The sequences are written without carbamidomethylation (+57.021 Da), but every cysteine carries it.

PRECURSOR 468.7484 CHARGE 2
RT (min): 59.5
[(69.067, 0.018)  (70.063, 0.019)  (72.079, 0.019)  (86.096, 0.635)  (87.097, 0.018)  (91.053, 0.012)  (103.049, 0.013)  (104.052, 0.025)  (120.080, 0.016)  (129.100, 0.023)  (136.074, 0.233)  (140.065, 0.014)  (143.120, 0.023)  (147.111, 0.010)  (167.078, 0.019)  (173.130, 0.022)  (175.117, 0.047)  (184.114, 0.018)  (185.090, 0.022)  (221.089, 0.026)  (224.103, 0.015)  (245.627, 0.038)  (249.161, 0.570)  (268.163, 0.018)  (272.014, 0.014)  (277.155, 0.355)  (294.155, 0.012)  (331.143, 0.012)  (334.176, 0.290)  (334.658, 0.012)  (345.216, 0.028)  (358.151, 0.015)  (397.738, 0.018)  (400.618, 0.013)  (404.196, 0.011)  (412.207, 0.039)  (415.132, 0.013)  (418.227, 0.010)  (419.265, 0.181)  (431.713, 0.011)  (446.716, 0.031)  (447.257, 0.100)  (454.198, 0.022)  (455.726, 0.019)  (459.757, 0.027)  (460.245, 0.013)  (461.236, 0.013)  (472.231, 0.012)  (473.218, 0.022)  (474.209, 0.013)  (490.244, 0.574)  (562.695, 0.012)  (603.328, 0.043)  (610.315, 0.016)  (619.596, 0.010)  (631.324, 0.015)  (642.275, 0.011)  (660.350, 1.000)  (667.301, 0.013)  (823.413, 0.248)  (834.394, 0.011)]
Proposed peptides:
  IYGLPSMR (0.90)
Molecular formula: C42H69N11O11S | Theoretical neutral mass: 935.4899 Da | Explained intensity: 87% | Bond coverage: 5 of 7 | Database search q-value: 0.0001 | Protein match: Nitrous-oxide reductase (nosZ, I3R9L6) | Residues: 123-130 | Taxon: Haloferax mediterranei | Order not shown by the fragments: P5-M7
Labelled peaks: 70.063 is imm. P | 86.096 is imm. L/I | 104.052 is imm. M | 136.074 is imm. Y | 175.117 is y1 | 185.090 is int PS | 245.627 is y4^2 | 249.161 is a2 | 268.163 is int GLP | 277.155 is b2 | 334.176 is b3 | 412.207 is y7^2 | 419.265 is a4 | 447.257 is b4 | 472.231 is y4-H2O | 473.218 is y4-NH3 | 490.244 is y4 | 603.328 is y5 | 660.350 is y6 | 823.413 is y7

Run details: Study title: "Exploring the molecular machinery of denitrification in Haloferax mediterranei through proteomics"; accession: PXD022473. The sample analysed here came from Haloferax mediterranei ATCC 33500. The study characterises the membrane proteome of the haloarchaeon Haloferax mediterranei grown anaerobically with nitrate (denitrifying conditions). Membranes were solubilised with Triton X-100 into micelles, which were enriched for denitrification enzymes by two anion-exchange chromatography steps, and the crude extract and eluates were analysed by LC-MS/MS. Sample details: strain: R-4 (ATCC 33500); material: membrane fraction (detergent micelles); genotype: wild type; treatment: anaerobic with 50 mM nitrate (denitrifying); time: 6 days anaerobic incubation; medium: 20% salt water with 0.5% yeast extract; extract: Triton X-100 solubilised membrane proteins; method: reversed-phase peptide LC, positive ESI QTOF, Auto MS/MS. Protease used: trypsin. The data were collected using CID fragmentation.